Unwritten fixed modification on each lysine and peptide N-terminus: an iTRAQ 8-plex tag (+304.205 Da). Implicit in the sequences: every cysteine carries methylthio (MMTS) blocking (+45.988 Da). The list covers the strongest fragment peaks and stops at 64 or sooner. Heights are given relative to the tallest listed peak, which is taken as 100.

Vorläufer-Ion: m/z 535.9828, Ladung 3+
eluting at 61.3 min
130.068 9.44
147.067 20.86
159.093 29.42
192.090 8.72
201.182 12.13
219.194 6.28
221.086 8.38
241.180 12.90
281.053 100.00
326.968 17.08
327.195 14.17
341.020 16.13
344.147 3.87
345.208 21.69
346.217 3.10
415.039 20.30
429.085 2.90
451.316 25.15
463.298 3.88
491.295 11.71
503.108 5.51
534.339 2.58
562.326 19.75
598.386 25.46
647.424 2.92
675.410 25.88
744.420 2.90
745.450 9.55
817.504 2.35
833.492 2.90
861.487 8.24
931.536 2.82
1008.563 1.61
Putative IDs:
#1 WALWFFK | almost certain
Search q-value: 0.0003
Residues the ladder does not order: none
Fragment annotation:
159.093  W immonium
451.316  y(1)
463.298  a(1)
491.295  b(1)
534.339  a(2)
562.326  b(2)
598.386  y(2)
647.424  a(3)
675.410  b(3)
745.450  y(3)
833.492  a(4)
861.487  b(4)
931.536  y(4)
1008.563  b(5)

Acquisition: organism=Homo sapiens. Sample details: strain: Calu-3; material: cells. Digestion of the proteins employed trypsin. Note that the instrument was TripleTOF 5600.